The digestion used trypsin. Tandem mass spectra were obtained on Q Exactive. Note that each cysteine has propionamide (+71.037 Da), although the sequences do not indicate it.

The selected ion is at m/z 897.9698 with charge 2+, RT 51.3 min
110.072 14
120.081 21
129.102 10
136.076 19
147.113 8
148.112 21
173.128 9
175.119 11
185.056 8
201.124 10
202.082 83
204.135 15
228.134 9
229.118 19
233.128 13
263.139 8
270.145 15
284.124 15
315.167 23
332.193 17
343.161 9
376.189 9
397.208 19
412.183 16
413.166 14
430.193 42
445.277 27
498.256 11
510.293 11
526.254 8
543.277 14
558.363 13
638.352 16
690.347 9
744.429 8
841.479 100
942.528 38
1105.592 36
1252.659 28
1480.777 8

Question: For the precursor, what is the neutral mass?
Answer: Mass (neutral) 1793.925 Da, computed as (m/z − 1.00728) × 2.

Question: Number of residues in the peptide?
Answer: 16 residues long.

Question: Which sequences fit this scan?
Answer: {"SNIDLFYTPGEILQGK": "confident"}

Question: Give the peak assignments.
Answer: 841.479 = y8 | 202.082 = b2 | 430.193 = b4 | 942.528 = y9 | 1105.592 = y10 | 1252.659 = y11 | 445.277 = y4 | 315.167 = b3 | 120.081 = immonium F | 229.118 = ID internal | 136.076 = immonium Y | 397.208 = PGEI internal | 332.193 = y3 | 638.352 = PGEILQ internal | 412.183 = b4-H2O | 204.135 = y2 | 284.124 = PGE internal | 413.166 = b4-NH3 | 543.277 = b5 | 558.363 = y5 | 510.293 = PGEIL internal | 201.124 = ID-CO internal | 129.102 = y1-H2O | 343.161 = NID internal | 690.347 = b6 | 376.189 = DLF internal | 228.134 = NI internal | 1480.777 = y13 | 147.113 = y1 | 744.429 = y7 | 185.056 = b2-NH3 | 526.254 = b5-NH3

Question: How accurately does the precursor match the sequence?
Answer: The computed m/z is 897.9673; the error is therefore +2.8 ppm.

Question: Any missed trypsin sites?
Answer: Zero.